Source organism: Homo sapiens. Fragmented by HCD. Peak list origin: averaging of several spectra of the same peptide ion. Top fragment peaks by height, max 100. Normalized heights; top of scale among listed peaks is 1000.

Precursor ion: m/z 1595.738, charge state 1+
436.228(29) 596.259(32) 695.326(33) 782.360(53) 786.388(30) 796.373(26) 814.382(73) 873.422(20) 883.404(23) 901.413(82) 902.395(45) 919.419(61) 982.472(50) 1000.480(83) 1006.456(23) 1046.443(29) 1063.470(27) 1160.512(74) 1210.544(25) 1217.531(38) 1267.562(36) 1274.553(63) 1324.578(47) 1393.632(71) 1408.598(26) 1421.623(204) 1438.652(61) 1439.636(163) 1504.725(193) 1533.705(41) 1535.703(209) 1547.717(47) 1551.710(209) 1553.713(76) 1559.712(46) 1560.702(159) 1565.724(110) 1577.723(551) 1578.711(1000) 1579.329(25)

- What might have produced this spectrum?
  * GLTGGFGSHSVC[Carbamidomethyl]GGFR (confidence 99%)

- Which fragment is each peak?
  436.228,y4
596.259,y5
695.326,y6
782.360,y7
919.419,y8
1006.456,y9
1063.470,y10
1210.544,y11
1267.562,y12
1324.578,y13
814.382,b9
901.413,b10
1000.480,b11
1160.512,b12
1217.531,b13
1274.553,b14
1421.623,b15
902.395,y8-NH3
1046.443,y10-NH3
1408.598,y14-NH3
796.373,b9-H2O
883.404,b10-H2O
982.472,b11-H2O
786.388,a9
873.422,a10
1393.632,a15
1577.723,precursor-H2O
1578.711,precursor-NH3

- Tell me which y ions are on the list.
  y4, y5, y6, y7, y8, y9, y10, y11, y12 and y13.

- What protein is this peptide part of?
  Keratin, type II cuticular Hb3 (KRT83, P78385), residues 45 to 60 (other genes whose proteins hold it: 2).